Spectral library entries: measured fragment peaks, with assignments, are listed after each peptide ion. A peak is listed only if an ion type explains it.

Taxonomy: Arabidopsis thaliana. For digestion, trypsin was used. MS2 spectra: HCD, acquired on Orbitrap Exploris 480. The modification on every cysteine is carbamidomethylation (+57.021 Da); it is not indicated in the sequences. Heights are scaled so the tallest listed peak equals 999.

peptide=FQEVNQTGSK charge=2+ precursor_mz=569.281
120.08;999 <imm(F)>
129.10;233 <y1-H2O>
130.08;167 <y1-NH3>
147.11;352 <y1>
258.11;190 <internal-QE>
276.13;317 <b2>
291.16;185 <y3>
634.31;251 <y6>
733.38;252 <y7>
862.41;471 <y8>
Confidence in the match: high

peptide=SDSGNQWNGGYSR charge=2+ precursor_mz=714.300
175.07;162 <a2>
203.06;156 <b2>
262.15;284 <y2>
539.25;570 <y5>
653.29;965 <y6>
839.37;999 <y7>
967.43;215 <y8>
1138.49;208 <y10>
Confidence in the match: high